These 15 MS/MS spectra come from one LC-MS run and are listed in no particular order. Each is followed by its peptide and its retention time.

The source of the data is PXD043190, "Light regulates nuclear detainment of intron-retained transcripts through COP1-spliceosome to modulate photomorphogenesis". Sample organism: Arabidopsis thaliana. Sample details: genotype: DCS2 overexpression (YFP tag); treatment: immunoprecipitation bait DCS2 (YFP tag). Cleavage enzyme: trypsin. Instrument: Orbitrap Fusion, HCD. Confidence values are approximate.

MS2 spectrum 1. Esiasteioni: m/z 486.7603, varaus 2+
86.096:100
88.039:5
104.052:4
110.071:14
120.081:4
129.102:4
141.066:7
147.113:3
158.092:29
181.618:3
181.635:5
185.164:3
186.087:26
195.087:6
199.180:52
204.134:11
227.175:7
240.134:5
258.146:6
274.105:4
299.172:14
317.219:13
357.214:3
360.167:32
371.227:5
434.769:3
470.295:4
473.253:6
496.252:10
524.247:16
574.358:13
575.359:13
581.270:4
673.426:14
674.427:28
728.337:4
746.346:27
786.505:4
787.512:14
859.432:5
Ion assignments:
| m/z | ion |
|---|---|
| 360.17 | y(3) |
| 473.25 | y(4) |
| 746.35 | y(7) |
| 859.43 | y(8) |
| 227.18 | b(2) |
| 371.23 | b(4) |
| 728.34 | y(7)-H2O |
| 199.18 | a(2) |
| 195.09 | internal-HG |
| 240.13 | internal-IGS-H2O |
| 258.15 | internal-IGS |
| 274.11 | internal-GSE |
| 86.10 | L/I immonium |
| 110.07 | H immonium |
| 120.08 | F immonium |
Top candidate: LIGSEIHGF - 99%
RT: 69.1 min

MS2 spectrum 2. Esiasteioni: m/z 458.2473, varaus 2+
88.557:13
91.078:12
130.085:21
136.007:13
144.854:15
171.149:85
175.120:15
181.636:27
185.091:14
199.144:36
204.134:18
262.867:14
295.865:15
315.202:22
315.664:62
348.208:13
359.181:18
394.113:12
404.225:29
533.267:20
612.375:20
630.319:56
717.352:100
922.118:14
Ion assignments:
| m/z | ion |
|---|---|
| 175.12 | y(1) |
| 404.23 | y(4) |
| 533.27 | y(5) |
| 630.32 | y(6) |
| 315.66 | y(6) 2+ |
| 717.35 | y(7) |
| 359.18 | y(7) 2+ |
| 199.14 | b(2) |
| 171.15 | a(2) |
| 185.09 | internal-SP |
Top candidate: VVSPEAASR - 99%
RT: 18.4 min

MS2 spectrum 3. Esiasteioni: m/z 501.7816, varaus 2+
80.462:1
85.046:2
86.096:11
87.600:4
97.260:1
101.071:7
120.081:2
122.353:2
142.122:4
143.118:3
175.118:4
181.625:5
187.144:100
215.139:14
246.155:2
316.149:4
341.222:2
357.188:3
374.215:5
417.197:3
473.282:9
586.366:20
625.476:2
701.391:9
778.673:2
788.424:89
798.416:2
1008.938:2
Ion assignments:
| m/z | ion |
|---|---|
| 175.12 | y(1) |
| 246.16 | y(2) |
| 374.22 | y(3) |
| 473.28 | y(4) |
| 586.37 | y(5) |
| 701.39 | y(6) |
| 788.42 | y(7) |
| 215.14 | b(2) |
| 417.20 | b(4) |
| 357.19 | y(3)-NH3 |
| 187.14 | a(2) |
| 316.15 | internal-ISD |
| 86.10 | L/I immonium |
| 101.07 | Q immonium |
Top candidate: TISDLVQAR - 99%
RT: 48.6 min

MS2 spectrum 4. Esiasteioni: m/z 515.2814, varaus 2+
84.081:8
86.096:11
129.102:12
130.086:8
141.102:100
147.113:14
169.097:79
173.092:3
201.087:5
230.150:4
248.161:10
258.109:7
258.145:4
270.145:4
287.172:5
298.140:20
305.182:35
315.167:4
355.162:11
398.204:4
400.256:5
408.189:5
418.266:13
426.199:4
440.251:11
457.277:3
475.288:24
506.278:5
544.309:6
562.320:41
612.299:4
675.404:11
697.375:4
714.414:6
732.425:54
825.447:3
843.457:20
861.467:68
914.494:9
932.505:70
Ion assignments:
| m/z | ion |
|---|---|
| 147.11 | y(1) |
| 248.16 | y(2) |
| 305.18 | y(3) |
| 418.27 | y(4) |
| 475.29 | y(5) |
| 562.32 | y(6) |
| 675.40 | y(7) |
| 732.43 | y(8) |
| 861.47 | y(9) |
| 932.51 | y(10) |
| 169.10 | b(2) |
| 298.14 | b(3) |
| 355.16 | b(4) |
| 612.30 | b(7) |
| 129.10 | y(1)-H2O |
| 130.09 | y(1)-NH3 |
| 230.15 | y(2)-H2O |
| 287.17 | y(3)-H2O |
| 400.26 | y(4)-H2O |
| 457.28 | y(5)-H2O |
| 544.31 | y(6)-H2O |
| 714.41 | y(8)-H2O |
| 843.46 | y(9)-H2O |
| 914.49 | y(10)-H2O |
| 141.10 | a(2) |
| 270.15 | a(3) |
| 506.28 | p-H2O 2+ |
| 173.09 | internal-AE-CO |
| 201.09 | internal-AE |
| 258.11 | internal-AEG |
| 258.15 | internal-GLS |
| 315.17 | internal-GLSG |
| 84.08 | K-NH3 immonium |
| 86.10 | L/I immonium |
Top candidate: PAEGLSGLGTK - 99%
RT: 64.6 min

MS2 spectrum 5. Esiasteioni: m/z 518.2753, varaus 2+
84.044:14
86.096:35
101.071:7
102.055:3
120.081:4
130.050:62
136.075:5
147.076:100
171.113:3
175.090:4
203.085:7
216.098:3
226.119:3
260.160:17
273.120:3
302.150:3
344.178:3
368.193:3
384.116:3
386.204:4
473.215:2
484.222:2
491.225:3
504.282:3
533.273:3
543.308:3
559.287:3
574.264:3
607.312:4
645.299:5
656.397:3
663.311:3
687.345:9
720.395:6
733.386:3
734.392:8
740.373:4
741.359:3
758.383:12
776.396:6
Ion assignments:
| m/z | ion |
|---|---|
| 147.08 | y(1) |
| 260.16 | y(2) |
| 171.11 | b(2) |
| 386.20 | b(4) |
| 533.27 | b(5) |
| 776.40 | b(8) |
| 130.05 | y(1)-NH3 |
| 368.19 | b(4)-H2O |
| 687.35 | b(7)-H2O |
| 758.38 | b(8)-H2O |
| 216.10 | internal-SQ |
| 273.12 | internal-GSQ |
| 84.04 | Q-NH3 immonium |
| 86.10 | L/I immonium |
| 101.07 | Q immonium |
| 120.08 | F immonium |
Top candidate: LGSQFATAIQ - 99%
RT: 67.5 min

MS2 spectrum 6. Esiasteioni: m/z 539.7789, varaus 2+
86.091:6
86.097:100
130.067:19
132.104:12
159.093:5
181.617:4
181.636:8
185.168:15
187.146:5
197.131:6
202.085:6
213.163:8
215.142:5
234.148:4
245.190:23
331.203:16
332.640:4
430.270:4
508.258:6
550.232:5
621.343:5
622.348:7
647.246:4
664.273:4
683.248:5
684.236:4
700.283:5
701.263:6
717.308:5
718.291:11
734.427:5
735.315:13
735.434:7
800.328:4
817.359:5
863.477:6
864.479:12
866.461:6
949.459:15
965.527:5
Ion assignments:
| m/z | ion |
|---|---|
| 132.10 | y(1) |
| 245.19 | y(2) |
| 202.09 | b(2) |
| 550.23 | b(5) |
| 664.27 | b(6) |
| 735.32 | b(7) |
| 647.25 | b(6)-NH3 |
| 717.31 | b(7)-H2O |
| 718.29 | b(7)-NH3 |
| 817.36 | b(8)-NH3 |
| 185.17 | internal-VI-CO |
| 213.16 | internal-VI |
| 86.10 | L/I immonium |
Top candidate: SNSNFNAVIL - 99%
RT: 88.3 min

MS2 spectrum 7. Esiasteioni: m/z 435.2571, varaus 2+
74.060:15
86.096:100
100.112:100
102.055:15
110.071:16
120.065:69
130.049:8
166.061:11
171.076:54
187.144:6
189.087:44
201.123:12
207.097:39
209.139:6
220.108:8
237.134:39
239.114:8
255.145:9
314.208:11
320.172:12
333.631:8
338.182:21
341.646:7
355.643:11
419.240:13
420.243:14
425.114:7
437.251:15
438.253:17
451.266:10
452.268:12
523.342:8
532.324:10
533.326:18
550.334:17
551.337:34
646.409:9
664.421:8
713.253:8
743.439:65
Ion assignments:
| m/z | ion |
|---|---|
| 120.07 | y(1) |
| 207.10 | y(2) |
| 237.13 | b(2) |
| 338.18 | b(3) |
| 437.25 | b(4) |
| 550.33 | b(5) |
| 102.06 | y(1)-H2O |
| 189.09 | y(2)-H2O |
| 320.17 | b(3)-H2O |
| 419.24 | b(4)-H2O |
| 209.14 | a(2) |
| 201.12 | internal-TV |
| 239.11 | internal-HT |
| 314.21 | internal-TVL |
| 451.27 | internal-HTVL |
| 74.06 | T immonium |
| 86.10 | L/I immonium |
| 110.07 | H immonium |
Top candidate: VHTVLIST - 99%
RT: 45.1 min

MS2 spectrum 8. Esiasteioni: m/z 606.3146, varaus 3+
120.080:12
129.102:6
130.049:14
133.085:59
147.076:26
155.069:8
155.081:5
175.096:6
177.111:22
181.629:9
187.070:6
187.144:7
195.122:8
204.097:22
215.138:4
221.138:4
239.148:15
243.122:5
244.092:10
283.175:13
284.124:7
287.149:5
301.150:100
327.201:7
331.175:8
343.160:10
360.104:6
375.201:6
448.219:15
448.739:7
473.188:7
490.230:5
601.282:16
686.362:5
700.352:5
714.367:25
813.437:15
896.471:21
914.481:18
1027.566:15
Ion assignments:
| m/z | ion |
|---|---|
| 147.08 | y(1) |
| 204.10 | y(2) |
| 301.15 | y(3) |
| 448.22 | y(4) |
| 601.28 | b(5) |
| 714.37 | b(6) |
| 813.44 | b(7) |
| 914.48 | b(8) |
| 1027.57 | b(9) |
| 130.05 | y(1)-NH3 |
| 187.07 | y(2)-NH3 |
| 284.12 | y(3)-NH3 |
| 896.47 | b(8)-H2O |
| 448.74 | b(8)-H2O 2+ |
| 155.08 | internal-PG |
| 187.14 | internal-TL-CO |
| 215.14 | internal-TL |
| 244.09 | internal-DQ |
| 343.16 | internal-VDQ |
| 360.10 | internal-DED |
| 473.19 | internal-DEDI |
| 490.23 | internal-VDQF |
| 120.08 | F immonium |
Top candidate: IKDEDIVTLVDQFPGQ - 99%
RT: 104.4 min

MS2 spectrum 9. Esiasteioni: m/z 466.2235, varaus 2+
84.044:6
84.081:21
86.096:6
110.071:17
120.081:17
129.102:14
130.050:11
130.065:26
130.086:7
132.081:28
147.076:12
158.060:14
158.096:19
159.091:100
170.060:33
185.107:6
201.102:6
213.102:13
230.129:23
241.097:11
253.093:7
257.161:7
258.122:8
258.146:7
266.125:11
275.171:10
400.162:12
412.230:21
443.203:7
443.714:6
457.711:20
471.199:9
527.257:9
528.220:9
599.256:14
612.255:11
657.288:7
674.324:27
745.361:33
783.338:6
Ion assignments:
| m/z | ion |
|---|---|
| 275.17 | y(2) |
| 412.23 | y(3) |
| 527.26 | y(4) |
| 674.32 | y(5) |
| 745.36 | y(6) |
| 258.12 | b(2) |
| 129.10 | y(1)-H2O |
| 130.09 | y(1)-NH3 |
| 257.16 | y(2)-H2O |
| 258.15 | y(2)-NH3 |
| 230.13 | a(2) |
| 457.71 | p-NH3 2+ |
| 253.09 | internal-DH |
| 266.13 | internal-HQ |
| 400.16 | internal-FDH |
| 471.20 | internal-AFDH |
| 528.22 | internal-FDHQ |
| 84.04 | Q-NH3 immonium |
| 84.08 | K-NH3 immonium |
| 110.07 | H immonium |
| 120.08 | F immonium |
| 159.09 | W immonium |
Top candidate: WAFDHQK - 99%
RT: 28.6 min

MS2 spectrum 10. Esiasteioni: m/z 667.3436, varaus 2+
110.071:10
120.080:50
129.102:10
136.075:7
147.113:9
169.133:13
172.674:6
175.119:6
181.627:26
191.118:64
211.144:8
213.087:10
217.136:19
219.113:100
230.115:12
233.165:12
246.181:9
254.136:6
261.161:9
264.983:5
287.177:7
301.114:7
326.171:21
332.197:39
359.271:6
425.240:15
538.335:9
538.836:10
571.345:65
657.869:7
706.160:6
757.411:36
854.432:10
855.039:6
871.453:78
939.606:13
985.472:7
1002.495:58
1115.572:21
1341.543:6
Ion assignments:
| m/z | ion |
|---|---|
| 147.11 | y(1) |
| 246.18 | y(2) |
| 571.35 | y(5) |
| 757.41 | y(7) |
| 871.45 | y(8) |
| 1002.50 | y(9) |
| 1115.57 | y(10) |
| 219.11 | b(2) |
| 332.20 | b(3) |
| 129.10 | y(1)-H2O |
| 854.43 | y(8)-NH3 |
| 985.47 | y(9)-NH3 |
| 191.12 | a(2) |
| 213.09 | internal-PD |
| 233.17 | internal-FL-CO |
| 261.16 | internal-FL |
| 301.11 | internal-NGE |
| 326.17 | internal-PDI |
| 425.24 | internal-PDIV |
| 120.08 | F immonium |
Top candidate: AFLMNGEPDIVK - 99%
RT: 80.3 min

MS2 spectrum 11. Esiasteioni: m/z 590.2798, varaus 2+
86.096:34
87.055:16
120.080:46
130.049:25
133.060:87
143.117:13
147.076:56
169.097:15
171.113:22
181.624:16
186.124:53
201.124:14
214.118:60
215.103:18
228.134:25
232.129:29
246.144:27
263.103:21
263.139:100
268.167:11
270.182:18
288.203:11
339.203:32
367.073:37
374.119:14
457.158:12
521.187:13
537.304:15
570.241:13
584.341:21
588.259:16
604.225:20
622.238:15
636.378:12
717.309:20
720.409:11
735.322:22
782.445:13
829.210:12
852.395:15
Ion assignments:
| m/z | ion |
|---|---|
| 133.06 | y(1) |
| 232.13 | y(2) |
| 263.10 | b(2) |
| 521.19 | b(4) |
| 622.24 | b(5) |
| 735.32 | b(6) |
| 214.12 | y(2)-H2O |
| 215.10 | y(2)-NH3 |
| 604.23 | b(5)-H2O |
| 717.31 | b(6)-H2O |
| 374.12 | internal-DEE |
| 86.10 | L/I immonium |
| 87.06 | N immonium |
| 120.08 | F immonium |
Top candidate: FDEETLVNVN - 99%
RT: 77.6 min

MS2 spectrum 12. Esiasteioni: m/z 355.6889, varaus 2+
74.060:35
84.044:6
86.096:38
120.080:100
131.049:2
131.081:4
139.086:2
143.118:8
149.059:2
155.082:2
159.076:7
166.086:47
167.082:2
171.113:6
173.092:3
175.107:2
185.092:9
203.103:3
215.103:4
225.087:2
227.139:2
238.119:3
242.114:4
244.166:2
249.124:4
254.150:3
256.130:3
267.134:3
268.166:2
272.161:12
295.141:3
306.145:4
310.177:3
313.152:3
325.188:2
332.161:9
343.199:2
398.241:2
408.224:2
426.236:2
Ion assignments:
| m/z | ion |
|---|---|
| 166.09 | y(1) |
| 267.13 | y(2) |
| 159.08 | b(2) |
| 272.16 | b(3) |
| 343.20 | b(4) |
| 249.12 | y(2)-H2O |
| 254.15 | b(3)-H2O |
| 325.19 | b(4)-H2O |
| 426.24 | b(5)-H2O |
| 74.06 | a(1) |
| 131.08 | a(2) |
| 244.17 | a(3) |
| 143.12 | internal-GI-CO |
| 155.08 | internal-AT-H2O |
| 171.11 | internal-GI |
| 173.09 | internal-AT |
| 175.11 | internal-TT-CO |
| 185.09 | internal-TT-H2O |
| 203.10 | internal-TT |
| 86.10 | L/I immonium |
| 120.08 | F immonium |
Top candidate: TGIATTF - 95%
RT: 58.0 min

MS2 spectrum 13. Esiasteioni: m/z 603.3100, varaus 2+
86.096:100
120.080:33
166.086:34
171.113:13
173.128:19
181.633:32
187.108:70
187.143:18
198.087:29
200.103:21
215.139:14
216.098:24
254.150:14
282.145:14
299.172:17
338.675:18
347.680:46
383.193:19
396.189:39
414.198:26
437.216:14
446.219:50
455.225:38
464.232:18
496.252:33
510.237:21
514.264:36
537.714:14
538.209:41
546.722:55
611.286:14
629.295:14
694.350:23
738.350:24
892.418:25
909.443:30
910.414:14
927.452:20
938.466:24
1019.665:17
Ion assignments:
| m/z | ion |
|---|---|
| 166.09 | y(1) |
| 200.10 | b(2) |
| 299.17 | b(3) |
| 514.26 | b(5) |
| 927.45 | b(9) |
| 282.15 | b(3)-NH3 |
| 383.19 | b(4)-NH3 |
| 496.25 | b(5)-H2O |
| 694.35 | b(7)-H2O |
| 909.44 | b(9)-H2O |
| 414.20 | internal-TNPT |
| 86.10 | L/I immonium |
| 120.08 | F immonium |
Top candidate: QAVTNPTNTIF - 99%
RT: 78.1 min

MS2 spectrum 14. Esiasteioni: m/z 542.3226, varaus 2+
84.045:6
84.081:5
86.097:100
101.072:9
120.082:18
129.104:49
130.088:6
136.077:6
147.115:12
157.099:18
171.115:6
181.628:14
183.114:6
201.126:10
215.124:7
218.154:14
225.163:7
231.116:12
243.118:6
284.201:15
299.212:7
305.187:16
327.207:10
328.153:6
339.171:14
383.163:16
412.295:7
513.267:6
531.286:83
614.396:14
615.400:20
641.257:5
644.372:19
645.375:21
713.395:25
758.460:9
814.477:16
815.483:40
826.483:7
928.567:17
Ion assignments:
| m/z | ion |
|---|---|
| 147.12 | y(1) |
| 305.19 | y(3) |
| 531.29 | y(5) |
| 644.37 | y(6) |
| 814.48 | y(8) |
| 157.10 | b(2) |
| 327.21 | b(4) |
| 130.09 | y(1)-NH3 |
| 129.10 | a(2) |
| 299.21 | a(4) |
| 171.12 | internal-LG |
| 284.20 | internal-LGL |
| 328.15 | internal-PET |
| 84.05 | E-H2O immonium |
| 84.08 | K-NH3 immonium |
| 86.10 | L/I immonium |
Top candidate: GVLGLIPETGK - 99%
RT: 78.0 min

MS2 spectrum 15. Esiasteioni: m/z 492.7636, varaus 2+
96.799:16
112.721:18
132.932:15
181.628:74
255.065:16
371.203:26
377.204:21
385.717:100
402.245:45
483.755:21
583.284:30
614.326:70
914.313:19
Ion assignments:
| m/z | ion |
|---|---|
| 402.25 | y(4) |
| 614.33 | y(6) |
| 385.72 | y(7) 2+ |
| 371.20 | b(3) |
| 583.28 | b(5) |
| 483.76 | p-H2O 2+ |
Top candidate: VDRPDVAGR - 99%
RT: 19.0 min